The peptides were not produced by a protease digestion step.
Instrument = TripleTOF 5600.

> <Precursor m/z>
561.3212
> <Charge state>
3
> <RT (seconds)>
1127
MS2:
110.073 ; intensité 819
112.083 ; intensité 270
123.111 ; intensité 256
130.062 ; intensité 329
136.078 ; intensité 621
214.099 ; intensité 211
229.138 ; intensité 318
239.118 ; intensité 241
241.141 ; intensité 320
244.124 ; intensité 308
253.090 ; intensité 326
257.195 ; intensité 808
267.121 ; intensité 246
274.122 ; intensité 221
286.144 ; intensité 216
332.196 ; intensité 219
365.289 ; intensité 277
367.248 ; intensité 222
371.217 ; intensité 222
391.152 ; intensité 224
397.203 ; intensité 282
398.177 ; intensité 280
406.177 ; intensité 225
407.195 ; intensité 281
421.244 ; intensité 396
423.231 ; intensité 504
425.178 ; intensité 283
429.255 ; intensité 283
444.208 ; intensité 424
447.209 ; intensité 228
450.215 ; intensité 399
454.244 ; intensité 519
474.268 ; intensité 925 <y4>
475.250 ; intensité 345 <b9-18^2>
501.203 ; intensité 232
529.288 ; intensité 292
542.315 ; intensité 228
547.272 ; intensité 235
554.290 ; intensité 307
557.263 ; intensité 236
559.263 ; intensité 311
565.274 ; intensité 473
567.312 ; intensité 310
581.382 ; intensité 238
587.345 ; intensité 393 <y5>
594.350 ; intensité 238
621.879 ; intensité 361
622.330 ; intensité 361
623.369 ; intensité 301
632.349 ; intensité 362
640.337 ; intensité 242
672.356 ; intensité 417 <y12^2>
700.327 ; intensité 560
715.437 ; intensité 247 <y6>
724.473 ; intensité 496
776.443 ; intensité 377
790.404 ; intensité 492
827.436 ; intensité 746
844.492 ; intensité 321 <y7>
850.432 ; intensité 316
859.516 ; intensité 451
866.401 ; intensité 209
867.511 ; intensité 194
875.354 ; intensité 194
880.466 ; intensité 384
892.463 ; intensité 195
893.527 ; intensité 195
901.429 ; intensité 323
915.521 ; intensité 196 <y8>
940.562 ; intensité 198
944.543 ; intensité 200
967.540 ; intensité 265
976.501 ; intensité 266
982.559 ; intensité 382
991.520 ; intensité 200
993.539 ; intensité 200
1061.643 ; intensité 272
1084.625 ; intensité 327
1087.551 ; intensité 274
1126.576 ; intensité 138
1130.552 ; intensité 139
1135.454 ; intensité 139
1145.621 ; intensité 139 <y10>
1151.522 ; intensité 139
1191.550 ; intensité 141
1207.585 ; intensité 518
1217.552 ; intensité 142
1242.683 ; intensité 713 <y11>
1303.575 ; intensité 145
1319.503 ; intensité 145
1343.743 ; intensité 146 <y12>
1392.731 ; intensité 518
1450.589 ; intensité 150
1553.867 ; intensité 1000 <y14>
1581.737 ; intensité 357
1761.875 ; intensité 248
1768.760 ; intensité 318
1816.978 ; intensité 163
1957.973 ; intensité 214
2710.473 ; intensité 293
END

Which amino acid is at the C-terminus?
Leucine or isoleucine, written L/I.

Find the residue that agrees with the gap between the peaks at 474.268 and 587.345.
Here the gap is 113.077, a match for leucine or isoleucine (L/I) with its residue mass of 113.084.

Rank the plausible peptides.
KPITPETAEKLARDL (confidence 0.99)

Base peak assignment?
Ion y14 is the peak at m/z 1553.867: the last 14 residues (PITPETAEKLARDL), charge 1+.

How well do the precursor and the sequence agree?
m/z (calc) = 561.3210; error = +0.4 ppm.

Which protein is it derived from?
Cell division control protein 42 homolog (CDC42, P60953), residues 135 to 149.